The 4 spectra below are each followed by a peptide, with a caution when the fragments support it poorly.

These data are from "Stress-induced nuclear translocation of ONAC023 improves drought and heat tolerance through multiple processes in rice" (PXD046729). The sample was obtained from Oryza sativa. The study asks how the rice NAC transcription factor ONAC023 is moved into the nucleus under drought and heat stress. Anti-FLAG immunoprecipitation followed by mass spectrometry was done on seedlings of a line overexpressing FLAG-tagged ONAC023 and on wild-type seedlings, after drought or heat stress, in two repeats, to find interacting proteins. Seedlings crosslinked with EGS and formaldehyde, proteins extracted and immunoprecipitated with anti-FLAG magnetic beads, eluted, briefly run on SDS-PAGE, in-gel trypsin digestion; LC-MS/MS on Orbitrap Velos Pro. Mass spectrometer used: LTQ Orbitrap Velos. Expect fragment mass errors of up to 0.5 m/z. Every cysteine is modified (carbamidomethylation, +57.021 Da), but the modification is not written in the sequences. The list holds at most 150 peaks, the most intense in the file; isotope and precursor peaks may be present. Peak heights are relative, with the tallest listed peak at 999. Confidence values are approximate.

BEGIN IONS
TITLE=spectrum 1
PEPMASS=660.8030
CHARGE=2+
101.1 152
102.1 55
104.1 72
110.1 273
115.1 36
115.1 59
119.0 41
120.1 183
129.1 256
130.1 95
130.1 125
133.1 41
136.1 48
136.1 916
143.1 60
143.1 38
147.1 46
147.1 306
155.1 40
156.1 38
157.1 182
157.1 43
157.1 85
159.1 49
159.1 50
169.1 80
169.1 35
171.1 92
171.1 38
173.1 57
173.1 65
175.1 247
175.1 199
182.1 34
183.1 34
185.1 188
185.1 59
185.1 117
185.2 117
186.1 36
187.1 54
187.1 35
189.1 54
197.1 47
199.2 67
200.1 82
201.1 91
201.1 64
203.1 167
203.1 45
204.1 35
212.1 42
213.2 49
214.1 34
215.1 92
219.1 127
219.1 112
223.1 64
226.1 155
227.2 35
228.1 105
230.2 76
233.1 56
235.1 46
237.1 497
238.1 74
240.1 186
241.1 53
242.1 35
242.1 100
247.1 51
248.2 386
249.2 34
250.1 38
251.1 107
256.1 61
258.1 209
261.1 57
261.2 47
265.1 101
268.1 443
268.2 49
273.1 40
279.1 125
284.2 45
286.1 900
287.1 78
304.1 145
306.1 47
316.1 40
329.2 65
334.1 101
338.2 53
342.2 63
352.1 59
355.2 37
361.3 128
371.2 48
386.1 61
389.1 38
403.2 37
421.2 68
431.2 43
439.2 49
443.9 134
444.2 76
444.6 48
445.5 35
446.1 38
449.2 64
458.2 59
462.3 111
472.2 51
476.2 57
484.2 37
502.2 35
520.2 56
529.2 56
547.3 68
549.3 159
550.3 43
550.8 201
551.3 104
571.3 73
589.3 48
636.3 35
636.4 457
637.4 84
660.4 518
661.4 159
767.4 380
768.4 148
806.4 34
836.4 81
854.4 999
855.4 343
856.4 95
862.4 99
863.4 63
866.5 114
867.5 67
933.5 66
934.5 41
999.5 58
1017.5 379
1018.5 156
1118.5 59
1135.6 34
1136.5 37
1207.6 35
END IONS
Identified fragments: no assignments
ID: none found

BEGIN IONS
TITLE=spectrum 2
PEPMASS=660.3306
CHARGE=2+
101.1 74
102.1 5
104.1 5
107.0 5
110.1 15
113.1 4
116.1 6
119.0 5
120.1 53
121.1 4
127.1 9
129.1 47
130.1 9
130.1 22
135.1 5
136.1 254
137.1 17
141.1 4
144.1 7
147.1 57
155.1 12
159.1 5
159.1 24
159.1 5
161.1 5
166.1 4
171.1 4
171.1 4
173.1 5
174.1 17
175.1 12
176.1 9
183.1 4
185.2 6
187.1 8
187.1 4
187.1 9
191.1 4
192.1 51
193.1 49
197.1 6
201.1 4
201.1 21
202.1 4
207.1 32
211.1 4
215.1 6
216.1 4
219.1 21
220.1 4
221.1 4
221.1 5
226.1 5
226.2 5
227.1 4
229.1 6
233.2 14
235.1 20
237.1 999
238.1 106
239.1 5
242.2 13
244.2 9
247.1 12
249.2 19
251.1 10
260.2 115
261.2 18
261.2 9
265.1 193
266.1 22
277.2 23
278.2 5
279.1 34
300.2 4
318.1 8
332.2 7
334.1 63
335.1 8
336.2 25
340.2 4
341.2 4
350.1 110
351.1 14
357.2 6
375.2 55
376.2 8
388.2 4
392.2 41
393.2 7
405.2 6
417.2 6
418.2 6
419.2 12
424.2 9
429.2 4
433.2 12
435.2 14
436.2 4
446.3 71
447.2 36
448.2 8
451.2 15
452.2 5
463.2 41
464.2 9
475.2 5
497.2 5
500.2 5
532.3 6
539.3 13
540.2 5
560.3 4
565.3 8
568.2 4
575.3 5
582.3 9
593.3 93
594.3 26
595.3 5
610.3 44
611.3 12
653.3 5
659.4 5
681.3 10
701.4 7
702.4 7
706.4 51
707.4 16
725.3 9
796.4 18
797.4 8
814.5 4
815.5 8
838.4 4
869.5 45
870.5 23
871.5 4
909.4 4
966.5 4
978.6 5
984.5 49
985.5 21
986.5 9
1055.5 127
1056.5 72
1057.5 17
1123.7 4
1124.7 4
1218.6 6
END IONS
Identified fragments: no assignments
ID: no reliable match

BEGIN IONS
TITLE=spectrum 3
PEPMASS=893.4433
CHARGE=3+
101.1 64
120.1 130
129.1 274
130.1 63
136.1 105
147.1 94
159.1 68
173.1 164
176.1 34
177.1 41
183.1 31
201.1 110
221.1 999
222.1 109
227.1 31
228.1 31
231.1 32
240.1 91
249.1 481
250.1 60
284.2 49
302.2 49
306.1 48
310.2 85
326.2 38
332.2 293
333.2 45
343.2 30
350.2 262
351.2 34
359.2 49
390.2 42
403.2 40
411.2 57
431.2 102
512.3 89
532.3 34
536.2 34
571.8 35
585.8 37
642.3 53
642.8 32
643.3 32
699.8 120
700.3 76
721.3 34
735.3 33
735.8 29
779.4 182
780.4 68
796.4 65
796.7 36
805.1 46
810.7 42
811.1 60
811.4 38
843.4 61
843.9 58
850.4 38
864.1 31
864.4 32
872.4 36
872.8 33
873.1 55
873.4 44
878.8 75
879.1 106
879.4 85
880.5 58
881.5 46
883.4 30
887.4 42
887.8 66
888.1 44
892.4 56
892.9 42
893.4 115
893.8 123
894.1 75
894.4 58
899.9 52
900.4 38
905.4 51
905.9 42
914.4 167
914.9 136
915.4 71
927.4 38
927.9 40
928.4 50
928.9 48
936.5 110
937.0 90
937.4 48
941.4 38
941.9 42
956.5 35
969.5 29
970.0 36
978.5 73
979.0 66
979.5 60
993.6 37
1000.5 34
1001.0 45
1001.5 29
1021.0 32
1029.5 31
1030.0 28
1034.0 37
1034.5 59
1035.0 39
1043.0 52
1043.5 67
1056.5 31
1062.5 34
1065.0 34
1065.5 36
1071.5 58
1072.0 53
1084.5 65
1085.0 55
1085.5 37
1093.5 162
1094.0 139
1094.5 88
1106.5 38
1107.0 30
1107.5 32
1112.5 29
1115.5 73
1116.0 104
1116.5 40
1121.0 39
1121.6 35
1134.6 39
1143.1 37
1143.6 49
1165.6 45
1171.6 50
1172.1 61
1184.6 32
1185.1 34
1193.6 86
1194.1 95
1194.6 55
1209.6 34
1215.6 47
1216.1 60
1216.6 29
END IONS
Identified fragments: no assignments
ID: unidentified

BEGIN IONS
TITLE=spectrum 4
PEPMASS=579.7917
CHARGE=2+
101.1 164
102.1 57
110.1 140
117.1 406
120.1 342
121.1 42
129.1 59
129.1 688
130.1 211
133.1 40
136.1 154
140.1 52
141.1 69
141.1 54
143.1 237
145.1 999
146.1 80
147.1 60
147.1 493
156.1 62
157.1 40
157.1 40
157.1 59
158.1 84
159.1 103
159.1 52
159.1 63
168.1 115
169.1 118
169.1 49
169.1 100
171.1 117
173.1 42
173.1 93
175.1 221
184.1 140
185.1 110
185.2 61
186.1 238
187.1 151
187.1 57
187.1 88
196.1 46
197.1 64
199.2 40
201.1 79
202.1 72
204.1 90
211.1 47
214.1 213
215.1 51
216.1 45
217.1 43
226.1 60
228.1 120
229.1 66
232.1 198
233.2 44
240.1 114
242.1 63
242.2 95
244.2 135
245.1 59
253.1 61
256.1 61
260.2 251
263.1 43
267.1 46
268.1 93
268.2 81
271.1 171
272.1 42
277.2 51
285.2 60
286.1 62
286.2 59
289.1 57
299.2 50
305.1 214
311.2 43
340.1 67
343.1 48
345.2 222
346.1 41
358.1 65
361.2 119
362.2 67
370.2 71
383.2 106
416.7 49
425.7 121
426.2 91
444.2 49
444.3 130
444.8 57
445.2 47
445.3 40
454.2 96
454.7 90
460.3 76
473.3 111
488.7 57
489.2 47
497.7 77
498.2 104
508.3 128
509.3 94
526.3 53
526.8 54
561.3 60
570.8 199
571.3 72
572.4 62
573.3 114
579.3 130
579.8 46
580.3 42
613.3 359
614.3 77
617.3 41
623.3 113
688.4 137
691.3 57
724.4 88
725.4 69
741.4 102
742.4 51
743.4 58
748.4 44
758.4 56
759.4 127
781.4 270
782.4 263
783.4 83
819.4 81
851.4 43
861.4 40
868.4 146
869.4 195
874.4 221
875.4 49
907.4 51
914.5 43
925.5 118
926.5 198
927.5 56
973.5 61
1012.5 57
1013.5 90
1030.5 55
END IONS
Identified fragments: no assignments
ID: no confident match